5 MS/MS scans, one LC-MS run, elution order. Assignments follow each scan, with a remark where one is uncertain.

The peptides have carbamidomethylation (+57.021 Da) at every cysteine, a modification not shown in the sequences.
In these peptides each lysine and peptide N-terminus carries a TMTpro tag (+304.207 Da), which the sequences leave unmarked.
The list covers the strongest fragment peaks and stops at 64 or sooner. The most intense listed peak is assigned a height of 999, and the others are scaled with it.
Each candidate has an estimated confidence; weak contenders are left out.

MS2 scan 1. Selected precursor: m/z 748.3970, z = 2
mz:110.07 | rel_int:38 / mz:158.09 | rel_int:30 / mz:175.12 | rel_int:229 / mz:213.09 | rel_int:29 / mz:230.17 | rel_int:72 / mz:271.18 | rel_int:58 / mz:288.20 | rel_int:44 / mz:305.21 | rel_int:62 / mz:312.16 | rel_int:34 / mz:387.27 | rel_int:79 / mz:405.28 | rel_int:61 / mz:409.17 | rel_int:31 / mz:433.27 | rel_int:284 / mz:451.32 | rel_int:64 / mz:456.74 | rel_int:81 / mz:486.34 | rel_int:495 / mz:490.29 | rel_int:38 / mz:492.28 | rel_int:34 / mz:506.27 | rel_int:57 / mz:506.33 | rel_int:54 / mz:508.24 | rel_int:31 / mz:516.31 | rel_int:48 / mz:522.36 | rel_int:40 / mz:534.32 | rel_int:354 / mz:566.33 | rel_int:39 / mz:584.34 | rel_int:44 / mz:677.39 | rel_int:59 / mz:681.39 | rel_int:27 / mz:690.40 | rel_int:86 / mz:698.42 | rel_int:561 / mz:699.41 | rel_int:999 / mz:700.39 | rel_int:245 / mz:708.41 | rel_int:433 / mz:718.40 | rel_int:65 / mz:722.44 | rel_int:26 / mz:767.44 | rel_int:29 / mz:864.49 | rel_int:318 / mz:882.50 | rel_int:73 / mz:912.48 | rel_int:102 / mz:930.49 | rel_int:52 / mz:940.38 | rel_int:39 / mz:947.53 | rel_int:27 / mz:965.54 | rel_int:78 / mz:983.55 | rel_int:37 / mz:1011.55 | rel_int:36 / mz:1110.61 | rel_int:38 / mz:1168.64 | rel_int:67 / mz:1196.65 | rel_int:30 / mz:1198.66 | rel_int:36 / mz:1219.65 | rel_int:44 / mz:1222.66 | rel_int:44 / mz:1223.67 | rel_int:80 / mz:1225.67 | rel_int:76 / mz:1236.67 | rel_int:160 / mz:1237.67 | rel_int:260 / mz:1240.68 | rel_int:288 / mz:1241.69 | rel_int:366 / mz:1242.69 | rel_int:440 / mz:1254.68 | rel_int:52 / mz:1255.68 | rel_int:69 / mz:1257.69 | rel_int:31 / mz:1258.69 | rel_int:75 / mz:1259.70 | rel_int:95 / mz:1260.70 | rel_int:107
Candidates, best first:
1. QTPS(+79.97)PDVVLR (98%)
Calculated monoisotopic mass: 1494.7768 Da
Mass error: +1.8 ppm
Matched intensity: 54%
Identified fragments: 175.12 -> y(1), 288.20 -> y(2), 387.27 -> y(3), 486.34 -> y(4), 698.42 -> y(6), 433.27 -> b(1), 534.32 -> b(2), 158.09 -> y(1)-NH3, 271.18 -> y(2)-NH3, 584.34 -> y(5)-NH3, 681.39 -> y(6)-NH3, 767.44 -> y(7)-H3PO4, 864.49 -> y(8)-H3PO4, 965.54 -> y(9)-H3PO4, 516.31 -> b(2)-H2O, 700.39 -> b(4)-H3PO4, 912.48 -> b(6)-H3PO4, 1011.55 -> b(7)-H3PO4, 1110.61 -> b(8)-H3PO4, 405.28 -> a(1), 506.33 -> a(2), 699.41 -> precursor-H3PO4 2+, 213.09 -> internal PD, 312.16 -> internal PDV, 305.21 -> whole tag

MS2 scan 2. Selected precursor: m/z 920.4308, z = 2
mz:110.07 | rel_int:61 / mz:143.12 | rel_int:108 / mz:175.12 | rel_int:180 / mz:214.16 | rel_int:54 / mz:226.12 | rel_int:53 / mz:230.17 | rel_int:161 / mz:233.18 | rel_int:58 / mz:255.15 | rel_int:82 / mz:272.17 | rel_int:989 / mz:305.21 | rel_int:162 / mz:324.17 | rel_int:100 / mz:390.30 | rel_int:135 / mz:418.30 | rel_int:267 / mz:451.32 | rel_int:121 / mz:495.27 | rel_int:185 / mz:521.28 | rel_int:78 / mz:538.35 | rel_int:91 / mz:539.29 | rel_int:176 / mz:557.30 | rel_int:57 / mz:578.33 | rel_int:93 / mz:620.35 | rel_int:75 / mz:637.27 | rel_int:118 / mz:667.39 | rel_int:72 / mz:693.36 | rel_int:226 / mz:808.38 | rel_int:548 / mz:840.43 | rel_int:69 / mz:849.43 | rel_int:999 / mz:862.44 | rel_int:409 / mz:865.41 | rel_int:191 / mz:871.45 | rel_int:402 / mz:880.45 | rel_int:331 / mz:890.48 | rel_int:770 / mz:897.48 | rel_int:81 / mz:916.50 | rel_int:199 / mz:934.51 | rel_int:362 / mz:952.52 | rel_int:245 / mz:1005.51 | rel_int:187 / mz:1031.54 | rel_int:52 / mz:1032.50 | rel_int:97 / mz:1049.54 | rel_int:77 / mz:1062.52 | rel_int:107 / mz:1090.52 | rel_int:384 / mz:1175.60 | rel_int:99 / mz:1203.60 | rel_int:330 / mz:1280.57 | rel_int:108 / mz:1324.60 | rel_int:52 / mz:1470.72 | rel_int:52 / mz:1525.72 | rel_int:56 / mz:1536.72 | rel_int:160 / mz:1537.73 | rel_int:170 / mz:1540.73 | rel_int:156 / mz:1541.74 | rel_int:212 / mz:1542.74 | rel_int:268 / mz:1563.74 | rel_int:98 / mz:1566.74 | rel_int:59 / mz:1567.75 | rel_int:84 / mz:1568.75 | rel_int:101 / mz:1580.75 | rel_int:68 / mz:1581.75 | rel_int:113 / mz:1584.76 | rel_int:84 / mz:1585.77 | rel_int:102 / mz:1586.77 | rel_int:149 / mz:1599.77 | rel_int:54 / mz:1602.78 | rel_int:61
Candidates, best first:
1. LCDDGPQLPTS(+79.97)PR (85%)
Calculated monoisotopic mass: 1838.8559 Da
Mass error: -4.8 ppm
Matched intensity: 43%
Identified fragments: 175.12 -> y(1), 272.17 -> y(2), 637.27 -> y(5), 418.30 -> b(1), 578.33 -> b(2), 693.36 -> b(3), 808.38 -> b(4), 865.41 -> b(5), 1090.52 -> b(7), 1203.60 -> b(8), 255.15 -> y(2)-NH3, 539.29 -> y(5)-H3PO4, 934.51 -> y(9)-H3PO4, 1049.54 -> y(10)-H3PO4, 1324.60 -> y(12)-H3PO4, 1470.72 -> b(11)-H3PO4, 390.30 -> a(1), 1062.52 -> a(7), 1175.60 -> a(8), 871.45 -> precursor-H3PO4 2+, 226.12 -> internal PQ, 305.21 -> whole tag

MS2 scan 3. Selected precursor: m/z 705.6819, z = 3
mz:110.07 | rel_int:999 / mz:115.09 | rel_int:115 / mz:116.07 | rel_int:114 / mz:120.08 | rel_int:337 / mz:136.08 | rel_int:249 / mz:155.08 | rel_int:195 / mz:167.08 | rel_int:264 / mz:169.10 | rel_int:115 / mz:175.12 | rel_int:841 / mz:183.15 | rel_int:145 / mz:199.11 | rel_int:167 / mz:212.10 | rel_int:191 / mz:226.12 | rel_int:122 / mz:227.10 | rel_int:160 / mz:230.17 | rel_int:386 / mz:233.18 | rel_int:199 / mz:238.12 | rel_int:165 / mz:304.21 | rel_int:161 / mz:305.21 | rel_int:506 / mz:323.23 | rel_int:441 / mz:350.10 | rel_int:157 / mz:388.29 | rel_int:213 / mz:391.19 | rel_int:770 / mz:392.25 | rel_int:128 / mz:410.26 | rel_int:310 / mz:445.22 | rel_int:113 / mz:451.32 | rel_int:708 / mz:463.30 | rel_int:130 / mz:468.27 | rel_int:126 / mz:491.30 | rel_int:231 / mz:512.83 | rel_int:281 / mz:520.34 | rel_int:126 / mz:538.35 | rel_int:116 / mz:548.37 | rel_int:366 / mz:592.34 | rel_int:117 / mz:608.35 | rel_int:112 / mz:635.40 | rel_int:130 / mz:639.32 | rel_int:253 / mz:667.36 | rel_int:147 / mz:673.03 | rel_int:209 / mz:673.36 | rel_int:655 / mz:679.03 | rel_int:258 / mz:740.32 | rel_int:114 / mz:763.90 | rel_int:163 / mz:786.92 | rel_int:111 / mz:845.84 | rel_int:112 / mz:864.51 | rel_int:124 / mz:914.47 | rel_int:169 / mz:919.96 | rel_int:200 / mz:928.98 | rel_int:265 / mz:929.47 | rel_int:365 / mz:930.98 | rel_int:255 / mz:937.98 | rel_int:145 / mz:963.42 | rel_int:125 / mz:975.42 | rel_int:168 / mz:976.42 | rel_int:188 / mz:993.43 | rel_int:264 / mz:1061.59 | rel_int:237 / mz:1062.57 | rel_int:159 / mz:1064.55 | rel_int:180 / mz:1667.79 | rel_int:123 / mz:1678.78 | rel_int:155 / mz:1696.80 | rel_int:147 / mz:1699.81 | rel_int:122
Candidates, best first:
1. WTKPSS(+79.97)FSDSER (65%)
2. WTKPS(+79.97)SFSDSER (30%)
Identified fragments (top candidate): 175.12 -> y(1), 391.19 -> y(3), 740.32 -> y(6), 491.30 -> b(1), 592.34 -> b(2), 512.83 -> b(3) 2+, 993.43 -> y(9)-H3PO4, 763.90 -> y(11)-H3PO4 2+, 463.30 -> a(1), 673.03 -> precursor-H3PO4 3+, 120.08 -> Imm-F, 305.21 -> whole tag

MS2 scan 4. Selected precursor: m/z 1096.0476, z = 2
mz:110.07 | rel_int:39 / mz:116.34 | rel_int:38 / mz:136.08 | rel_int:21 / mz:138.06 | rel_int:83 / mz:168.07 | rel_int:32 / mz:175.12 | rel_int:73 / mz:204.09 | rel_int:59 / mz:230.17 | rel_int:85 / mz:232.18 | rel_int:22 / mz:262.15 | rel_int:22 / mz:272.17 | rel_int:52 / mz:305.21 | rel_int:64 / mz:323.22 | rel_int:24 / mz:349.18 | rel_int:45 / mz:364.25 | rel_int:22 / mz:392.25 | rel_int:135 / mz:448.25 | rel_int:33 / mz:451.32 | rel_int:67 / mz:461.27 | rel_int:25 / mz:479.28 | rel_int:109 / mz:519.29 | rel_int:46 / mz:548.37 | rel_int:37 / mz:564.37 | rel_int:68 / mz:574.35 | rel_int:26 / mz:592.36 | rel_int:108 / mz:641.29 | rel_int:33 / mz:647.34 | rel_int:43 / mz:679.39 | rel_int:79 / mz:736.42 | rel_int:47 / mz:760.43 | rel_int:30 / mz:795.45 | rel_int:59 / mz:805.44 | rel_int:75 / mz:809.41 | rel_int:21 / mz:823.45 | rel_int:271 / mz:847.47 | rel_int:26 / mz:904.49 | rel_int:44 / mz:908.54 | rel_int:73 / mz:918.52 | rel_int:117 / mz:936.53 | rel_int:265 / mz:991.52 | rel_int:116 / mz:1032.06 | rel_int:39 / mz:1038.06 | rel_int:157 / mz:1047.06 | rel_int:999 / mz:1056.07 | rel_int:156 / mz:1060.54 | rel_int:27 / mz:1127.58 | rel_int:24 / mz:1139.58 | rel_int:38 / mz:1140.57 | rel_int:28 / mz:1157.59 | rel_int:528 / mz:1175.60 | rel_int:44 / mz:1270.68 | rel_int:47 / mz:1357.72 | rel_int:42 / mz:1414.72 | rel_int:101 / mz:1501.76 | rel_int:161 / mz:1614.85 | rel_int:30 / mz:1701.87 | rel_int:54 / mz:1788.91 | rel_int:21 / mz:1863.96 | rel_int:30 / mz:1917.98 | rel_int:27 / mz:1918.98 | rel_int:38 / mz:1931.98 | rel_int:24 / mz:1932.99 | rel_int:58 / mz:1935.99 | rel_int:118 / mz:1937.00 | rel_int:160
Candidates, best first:
1. SSISGSLPS(+79.97)SGSLQAVSSR (95%)
Calculated monoisotopic mass: 2190.0854 Da
Mass error: -2.2 ppm
Matched intensity: 72%
Identified fragments: 175.12 -> y(1), 262.15 -> y(2), 349.18 -> y(3), 448.25 -> y(4), 519.29 -> y(5), 647.34 -> y(6), 760.43 -> y(7), 847.47 -> y(8), 904.49 -> y(9), 991.52 -> y(10), 392.25 -> b(1), 479.28 -> b(2), 592.36 -> b(3), 679.39 -> b(4), 736.42 -> b(5), 823.45 -> b(6), 936.53 -> b(7), 1060.54 -> y(11)-H3PO4, 1157.59 -> y(12)-H3PO4, 1270.68 -> y(13)-H3PO4, 1357.72 -> y(14)-H3PO4, 1414.72 -> y(15)-H3PO4, 1501.76 -> y(16)-H3PO4, 1614.85 -> y(17)-H3PO4, 1701.87 -> y(18)-H3PO4, 461.27 -> b(2)-H2O, 574.35 -> b(3)-H2O, 805.44 -> b(6)-H2O, 918.52 -> b(7)-H2O, 364.25 -> a(1), 564.37 -> a(3), 795.45 -> a(6), 908.54 -> a(7), 1047.06 -> precursor-H3PO4 2+, 305.21 -> whole tag

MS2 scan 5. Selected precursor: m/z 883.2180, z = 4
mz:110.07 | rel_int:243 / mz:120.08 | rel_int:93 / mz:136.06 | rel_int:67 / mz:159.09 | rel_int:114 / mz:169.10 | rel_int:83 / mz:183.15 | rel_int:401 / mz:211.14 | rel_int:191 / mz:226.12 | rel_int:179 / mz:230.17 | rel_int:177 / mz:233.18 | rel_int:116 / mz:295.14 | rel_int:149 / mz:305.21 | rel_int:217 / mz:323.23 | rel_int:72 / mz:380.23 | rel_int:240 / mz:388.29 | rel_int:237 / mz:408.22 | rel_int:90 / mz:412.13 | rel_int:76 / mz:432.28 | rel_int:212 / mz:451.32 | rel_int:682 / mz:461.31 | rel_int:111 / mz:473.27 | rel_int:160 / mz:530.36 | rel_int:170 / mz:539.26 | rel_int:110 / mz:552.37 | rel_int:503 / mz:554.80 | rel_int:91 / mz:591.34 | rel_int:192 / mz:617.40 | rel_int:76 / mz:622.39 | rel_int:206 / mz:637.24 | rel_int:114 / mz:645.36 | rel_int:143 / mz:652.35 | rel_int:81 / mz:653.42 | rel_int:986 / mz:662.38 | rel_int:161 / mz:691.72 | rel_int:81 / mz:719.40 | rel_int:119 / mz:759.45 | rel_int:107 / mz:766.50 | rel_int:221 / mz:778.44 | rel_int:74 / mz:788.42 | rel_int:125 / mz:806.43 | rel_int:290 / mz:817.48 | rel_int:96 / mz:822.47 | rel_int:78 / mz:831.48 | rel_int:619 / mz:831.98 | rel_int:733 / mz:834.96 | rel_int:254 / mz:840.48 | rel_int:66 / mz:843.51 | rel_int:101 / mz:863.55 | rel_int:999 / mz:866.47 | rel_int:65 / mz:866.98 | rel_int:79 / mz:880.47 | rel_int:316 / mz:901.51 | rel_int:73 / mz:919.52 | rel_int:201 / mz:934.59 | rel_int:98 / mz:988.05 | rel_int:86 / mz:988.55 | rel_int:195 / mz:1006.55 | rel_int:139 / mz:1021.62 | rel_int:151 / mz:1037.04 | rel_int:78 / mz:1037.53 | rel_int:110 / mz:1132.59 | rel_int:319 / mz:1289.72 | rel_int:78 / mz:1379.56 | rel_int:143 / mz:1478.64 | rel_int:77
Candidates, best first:
1. TGQAGSLSGS(+79.97)PKPFS(+79.97)PQLSAPITTK (98%)
Calculated monoisotopic mass: 3528.8452 Da
Mass error: -0.7 ppm
Matched intensity: 69%
Identified fragments: 451.32 -> y(1), 552.37 -> y(2), 653.42 -> y(3), 766.50 -> y(4), 863.55 -> y(5), 432.28 -> y(5) 2+, 934.59 -> y(6), 1021.62 -> y(7), 591.34 -> b(3), 662.38 -> b(4), 719.40 -> b(5), 806.43 -> b(6), 919.52 -> b(7), 1006.55 -> b(8), 880.47 -> b(12) 2+, 788.42 -> b(6)-H2O, 901.51 -> b(7)-H2O, 1132.59 -> b(10)-H3PO4, 831.48 -> b(12)-H3PO4 2+, 1037.04 -> b(15)-H3PO4 2+, 778.44 -> a(6), 169.10 -> internal AP, 183.15 -> internal PI-CO, 211.14 -> internal PI, 226.12 -> internal PQ, 412.13 -> internal PFS(+79.97), 530.36 -> internal PK, 637.24 -> internal PFS(+79.97)PQ, 120.08 -> Imm-F, 305.21 -> whole tag, 831.98 -> b(12)-H3PO4 2+ 13C, 1037.53 -> b(15)-H3PO4 2+ 13C

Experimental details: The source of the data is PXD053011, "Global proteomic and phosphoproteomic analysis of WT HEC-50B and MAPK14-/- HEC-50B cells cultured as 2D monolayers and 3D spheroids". The sample derives from Homo sapiens. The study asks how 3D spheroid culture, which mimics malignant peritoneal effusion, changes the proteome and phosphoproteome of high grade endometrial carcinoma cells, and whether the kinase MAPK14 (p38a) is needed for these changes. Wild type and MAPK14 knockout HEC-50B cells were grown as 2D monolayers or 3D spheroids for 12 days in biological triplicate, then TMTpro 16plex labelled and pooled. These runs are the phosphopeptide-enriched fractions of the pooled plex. Recorded for this sample: strain: HEC-50B; material: cells; time: 12 days culture; extract: phosphopeptides (Fe-NTA enrichment); mixed conditions: wild type and MAPK14 knockout, 2D monolayer and 3D spheroid; fraction: 2. Peptides were produced with trypsin as the protease. Spectra were acquired by HCD fragmentation; the instrument was Orbitrap Exploris 480.